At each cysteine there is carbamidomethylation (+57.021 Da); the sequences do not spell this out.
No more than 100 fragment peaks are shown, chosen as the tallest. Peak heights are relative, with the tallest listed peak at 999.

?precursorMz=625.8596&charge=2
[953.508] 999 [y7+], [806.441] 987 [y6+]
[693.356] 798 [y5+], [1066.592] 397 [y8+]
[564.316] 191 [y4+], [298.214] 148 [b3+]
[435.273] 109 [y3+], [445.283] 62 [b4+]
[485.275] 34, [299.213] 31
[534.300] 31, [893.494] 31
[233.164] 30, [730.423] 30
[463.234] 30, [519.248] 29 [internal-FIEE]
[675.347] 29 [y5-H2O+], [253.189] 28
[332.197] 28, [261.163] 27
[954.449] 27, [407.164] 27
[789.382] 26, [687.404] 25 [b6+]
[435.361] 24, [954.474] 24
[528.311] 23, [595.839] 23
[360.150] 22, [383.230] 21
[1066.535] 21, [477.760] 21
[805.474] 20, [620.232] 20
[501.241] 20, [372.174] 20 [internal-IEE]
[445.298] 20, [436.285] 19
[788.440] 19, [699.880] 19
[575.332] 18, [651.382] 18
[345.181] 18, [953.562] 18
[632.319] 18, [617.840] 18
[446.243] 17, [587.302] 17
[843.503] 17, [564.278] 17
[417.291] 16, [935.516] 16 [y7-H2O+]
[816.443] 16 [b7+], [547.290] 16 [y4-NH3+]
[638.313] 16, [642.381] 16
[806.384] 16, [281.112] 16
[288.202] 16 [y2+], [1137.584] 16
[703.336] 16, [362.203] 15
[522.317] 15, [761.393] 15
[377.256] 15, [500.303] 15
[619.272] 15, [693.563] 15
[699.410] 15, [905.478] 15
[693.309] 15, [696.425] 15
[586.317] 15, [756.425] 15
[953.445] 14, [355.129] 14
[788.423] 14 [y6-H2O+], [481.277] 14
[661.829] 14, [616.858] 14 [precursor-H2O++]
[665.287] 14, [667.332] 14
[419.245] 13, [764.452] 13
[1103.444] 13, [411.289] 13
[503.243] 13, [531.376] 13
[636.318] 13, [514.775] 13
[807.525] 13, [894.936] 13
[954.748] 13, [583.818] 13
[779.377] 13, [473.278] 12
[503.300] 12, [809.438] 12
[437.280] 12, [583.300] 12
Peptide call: ALLFIEEFLR (toss-up); alternatively ALIFIEEFLR (toss-up)
These differ only by I and L, which have the same mass.

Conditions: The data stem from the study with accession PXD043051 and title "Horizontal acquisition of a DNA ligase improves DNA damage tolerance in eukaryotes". Sample: Adineta vaga. Sample details: material: whole animal soluble protein extract. Digest: trypsin. MS used: timsTOF Pro.